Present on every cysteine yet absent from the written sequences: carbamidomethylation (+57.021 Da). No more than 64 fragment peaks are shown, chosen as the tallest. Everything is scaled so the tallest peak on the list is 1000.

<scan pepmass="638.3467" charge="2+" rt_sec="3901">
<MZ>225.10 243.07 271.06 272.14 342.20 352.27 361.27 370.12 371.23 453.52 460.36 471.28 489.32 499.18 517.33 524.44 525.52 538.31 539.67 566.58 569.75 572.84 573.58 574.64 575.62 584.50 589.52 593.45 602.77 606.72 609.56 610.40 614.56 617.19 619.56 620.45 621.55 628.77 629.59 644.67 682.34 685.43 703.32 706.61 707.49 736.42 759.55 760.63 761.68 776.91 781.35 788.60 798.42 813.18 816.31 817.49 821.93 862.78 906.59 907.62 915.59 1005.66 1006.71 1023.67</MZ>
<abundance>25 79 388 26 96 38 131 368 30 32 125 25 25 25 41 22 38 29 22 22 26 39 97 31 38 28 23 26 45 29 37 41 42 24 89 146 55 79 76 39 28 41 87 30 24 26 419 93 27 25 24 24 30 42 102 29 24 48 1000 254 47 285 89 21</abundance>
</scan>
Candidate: (+26)-EDVFDAIVTLK
Confidence: 90%
Modifications: an acetaldehyde adduct on the N-terminus; Mass error: +2.4 ppm; Intensity explained: 71%; Bonds covered: 6 of 10; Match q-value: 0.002; Protein: Methylthioribose-1-phosphate isomerase (mtnA, O31662); Residues whose order the peaks leave open: E1-D2, D5-A6, T9-K11
Peak annotations: {"361.27": "y3", "460.36": "y4", "573.58": "y5", "759.55": "y7", "906.59": "y8", "1005.66": "y9", "271.06": "b2", "370.12": "b3", "517.33": "b4", "703.32": "b6", "816.31": "b7", "915.59": "b8", "352.27": "b3-H2O", "499.18": "b4-H2O", "798.42": "b7-H2O", "342.20": "a3", "489.32": "a4", "371.23": "b3 isotope", "574.64": "y5 isotope", "760.63": "y7 isotope", "817.49": "b7 isotope", "907.62": "y8 isotope", "1006.71": "y9 isotope"}

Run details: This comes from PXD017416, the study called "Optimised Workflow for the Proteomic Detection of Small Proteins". The sample was sourced from Bacillus subtilis subsp. subtilis str. 168. Conditions of this sample: strain: 168 trp+; material: cells (intracellular proteins); extract: Lys-C digest; method: LTQ Orbitrap Elite, CID. Precursor fragmentation: CID. Low-resolution MS/MS; allow 0.5 m/z on fragment masses.